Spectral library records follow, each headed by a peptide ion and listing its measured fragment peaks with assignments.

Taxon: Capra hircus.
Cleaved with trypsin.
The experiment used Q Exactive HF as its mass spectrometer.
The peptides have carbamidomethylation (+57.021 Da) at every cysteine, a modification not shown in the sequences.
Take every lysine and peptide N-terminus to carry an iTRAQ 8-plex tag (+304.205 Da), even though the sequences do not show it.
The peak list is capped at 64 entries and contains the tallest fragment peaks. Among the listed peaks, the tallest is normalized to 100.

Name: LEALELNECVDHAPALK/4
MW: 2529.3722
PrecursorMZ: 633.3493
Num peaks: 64
102.055 44 immonium E
110.071 29 immonium H
133.043 8 immonium C(cam)
141.092 6
141.105 10
143.104 7
145.100 13
147.109 16
149.116 5
153.108 8
157.134 5
169.097 7 int. AP
185.130 4
197.129 4
201.181 24
203.184 13
205.190 8
209.104 9 int. HA
215.140 9
219.192 18
221.195 12
223.201 7
225.099 7 int. DH-CO
227.424 10
228.135 7 int. LN
243.134 13 int. LE
244.093 8 int. NE
253.094 10 int. DH
274.172 7
282.182 5 int. PAL
304.224 5
305.209 15 intact tag
309.691 9
324.130 5 int. DHA
352.163 5 int. VDH
357.177 4 int. ELN
390.298 6 a1
404.125 6
418.293 44 b1
428.289 4
451.314 39 y1
484.200 4
512.191 5 int. CVDH
519.341 5 a2
547.335 71 b2
564.401 12 y2
583.230 6
590.378 9 a3
617.372 4
618.373 100 b3
623.225 4
635.433 7 y3
703.460 4 a4
727.275 4
731.457 35 b4
732.486 69 y4
755.278 6
779.403 5 y11²⁺
803.526 16 y5
826.318 8
832.500 5 a5
860.501 37 b5
940.588 4 y6
973.578 5 b6
Certainty: firm

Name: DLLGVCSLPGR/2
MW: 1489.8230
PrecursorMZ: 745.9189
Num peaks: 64
104.053 8
110.071 87
112.087 12 immonium R-NH3
133.044 14 immonium C(cam)
141.093 12
143.108 9
145.100 18
147.109 24
159.105 12
163.112 15
165.118 10
169.134 28
171.076 9
175.119 46 y1
197.129 20
201.183 42
203.184 28
205.192 19
215.114 9 y2-NH3
215.140 10
219.193 14
221.195 9
223.201 9
227.428 27
230.114 25
269.162 10
305.209 14 intact tag
310.204 8
312.167 48 y3-NH3
329.193 32 y3
371.652 8
404.279 36
418.292 10
419.251 22
420.237 100 b1
440.280 9
442.275 11 y4
451.858 8
470.264 18
475.316 39
483.799 9
484.261 45
505.330 11 a2
532.781 13
533.316 27 b2
568.321 13
582.317 13
646.395 11
689.334 15 y6
701.408 20
703.426 25 b4
724.435 11
787.848 10
802.485 15 b5
830.455 60
845.430 31 y8
958.522 29 y9
967.512 11
1071.599 49 y10
1186.628 76
1344.726 13
1348.753 15
1472.476 11
1515.577 9
Certainty: firm

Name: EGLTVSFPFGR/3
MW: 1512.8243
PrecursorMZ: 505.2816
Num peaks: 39
110.071 16
136.076 14
147.109 19
171.400 15
171.435 22
171.474 16
171.507 23
173.129 35
175.120 32 y1
194.374 14
201.182 19
203.185 29
207.113 23
215.115 17 y2-NH3
217.134 30 int. FP-CO
219.192 18
221.194 12
227.404 24
227.433 35
232.142 19 y2
238.635 45 y4²⁺
245.131 15 int. FP
276.553 12
305.209 15
379.208 19 y3
379.739 18
392.244 15
434.250 45 b1
451.312 18
459.234 29 y4-NH3
476.261 95 y4
491.271 100 b2
576.360 35 a3
604.357 53 b3
687.392 43 b4-H2O
705.407 28 b4
710.362 77 y6
1349.045 15
1392.620 15
Certainty: firm